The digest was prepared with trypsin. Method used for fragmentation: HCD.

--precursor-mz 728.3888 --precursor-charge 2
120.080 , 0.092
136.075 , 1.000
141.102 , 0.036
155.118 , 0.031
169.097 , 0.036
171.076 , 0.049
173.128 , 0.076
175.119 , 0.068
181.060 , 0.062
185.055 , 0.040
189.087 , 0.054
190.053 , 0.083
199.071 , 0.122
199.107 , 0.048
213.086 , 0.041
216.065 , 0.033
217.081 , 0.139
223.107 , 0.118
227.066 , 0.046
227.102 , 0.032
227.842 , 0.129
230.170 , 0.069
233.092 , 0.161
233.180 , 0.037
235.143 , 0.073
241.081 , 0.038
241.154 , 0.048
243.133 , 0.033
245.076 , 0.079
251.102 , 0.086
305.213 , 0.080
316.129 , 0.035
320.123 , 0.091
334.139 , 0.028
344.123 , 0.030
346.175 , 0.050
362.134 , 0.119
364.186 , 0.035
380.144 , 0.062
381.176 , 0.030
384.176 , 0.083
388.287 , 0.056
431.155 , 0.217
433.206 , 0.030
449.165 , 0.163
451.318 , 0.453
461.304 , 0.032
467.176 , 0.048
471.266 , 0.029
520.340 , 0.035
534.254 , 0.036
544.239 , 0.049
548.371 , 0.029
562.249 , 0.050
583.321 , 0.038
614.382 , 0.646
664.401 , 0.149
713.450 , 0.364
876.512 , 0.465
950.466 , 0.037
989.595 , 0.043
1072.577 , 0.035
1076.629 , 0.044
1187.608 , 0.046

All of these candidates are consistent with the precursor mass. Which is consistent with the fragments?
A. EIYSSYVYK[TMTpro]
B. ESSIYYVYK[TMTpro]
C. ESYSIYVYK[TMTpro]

C fits best.

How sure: 99%
Explained peaks: 451.318 is y1 +K[TMTpro] | 614.382 is y2 +Y | 713.450 is y3 +V | 876.512 is y4 +Y | 989.595 is y5 +I | 1076.629 is y6 +S | 217.081 is b2 +ES | 380.144 is b3 +Y | 467.176 is b4 +S | 199.071 is b2-H2O | 362.134 is b3-H2O | 449.165 is b4-H2O | 562.249 is b5-H2O | 189.087 is a2 | 223.107 is SY-CO internal | 233.092 is SY-H2O internal | 251.102 is SY internal | 346.175 is YSI-H2O internal | 364.186 is YSI internal | 136.075 is immonium Y | 305.213 is whole tag